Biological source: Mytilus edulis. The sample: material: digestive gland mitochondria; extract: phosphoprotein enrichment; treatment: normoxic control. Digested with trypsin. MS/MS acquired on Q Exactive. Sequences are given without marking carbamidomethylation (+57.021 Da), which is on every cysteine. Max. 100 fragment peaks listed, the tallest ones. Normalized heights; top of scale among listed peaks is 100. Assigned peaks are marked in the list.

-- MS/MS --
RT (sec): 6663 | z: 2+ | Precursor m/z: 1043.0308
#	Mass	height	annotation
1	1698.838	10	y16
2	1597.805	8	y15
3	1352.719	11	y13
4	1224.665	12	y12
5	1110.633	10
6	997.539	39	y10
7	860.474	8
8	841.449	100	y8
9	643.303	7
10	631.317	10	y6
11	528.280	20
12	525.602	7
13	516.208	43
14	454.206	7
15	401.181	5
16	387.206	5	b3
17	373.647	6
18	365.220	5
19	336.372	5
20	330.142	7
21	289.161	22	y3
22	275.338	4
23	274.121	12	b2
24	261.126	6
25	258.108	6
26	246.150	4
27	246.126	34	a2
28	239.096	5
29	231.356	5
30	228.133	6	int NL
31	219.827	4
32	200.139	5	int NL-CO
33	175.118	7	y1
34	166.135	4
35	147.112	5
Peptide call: CIITNMQNLGVPIVQDGGR - secure
Mods: only the fixed ones; Chemical formula: C87H149N27O28S2; Calculated mass: 2084.0507 Da; Precursor mass error: -1.7 ppm; Explained intensity: 62%; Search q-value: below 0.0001; Observed mass: 2084.047 Da; Order not fixed by the main ion series: C1-I2, N5-M6, N8-L9, G10-V11, P12-I13, V14-D16